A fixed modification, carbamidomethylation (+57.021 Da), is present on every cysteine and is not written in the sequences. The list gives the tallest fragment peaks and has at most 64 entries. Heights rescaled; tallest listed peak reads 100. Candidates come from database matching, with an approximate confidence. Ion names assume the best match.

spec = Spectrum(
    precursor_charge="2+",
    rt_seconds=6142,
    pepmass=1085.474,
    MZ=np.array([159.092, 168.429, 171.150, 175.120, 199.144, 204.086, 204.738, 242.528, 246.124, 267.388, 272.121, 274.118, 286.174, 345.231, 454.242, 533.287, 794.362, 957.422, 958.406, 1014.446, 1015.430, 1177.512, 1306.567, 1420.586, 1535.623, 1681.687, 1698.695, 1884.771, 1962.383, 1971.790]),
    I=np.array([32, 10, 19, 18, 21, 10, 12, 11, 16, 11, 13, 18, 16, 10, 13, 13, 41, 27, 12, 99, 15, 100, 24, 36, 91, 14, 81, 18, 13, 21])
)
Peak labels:
175.120 → y1+
533.287 → y4+
794.362 → y6+
957.422 → y7+
1014.446 → y8+
1177.512 → y9+
1306.567 → y10+
1420.586 → y11+
1535.623 → y12+
1698.695 → y13+
1884.771 → y14+
1971.790 → y15+
199.144 → b2+
286.174 → b3+
1681.687 → y13-NH3+
454.242 → b4-H2O+
171.150 → a2+
246.124 → int(SW-CO)
274.118 → int(SW)
159.092 → W immonium
Peptide candidates: {"VVSWYDNEYGYTCNMLR": "99%"}
Modified residues: only the fixed ones; Theoretical neutral mass: 2168.9296 Da; Intensity explained: 86%; Bonds covered: 12 of 16; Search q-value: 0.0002; From protein: Glyceraldehyde-3-phosphate dehydrogenase (gap, A0A9E4N6D2); Neutral mass: 2168.933 Da

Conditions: Conditions of this sample: organism: Loripes orbiculatus with symbionts (Candidatus Thiodiazotropha taylori, Shewanella sp.); material: gill tissue; setting: intertidal seagrass sediment. Enzymatic digestion was performed using trypsin. For these measurements the instrument was Q Exactive HF and fragmentation was done by HCD.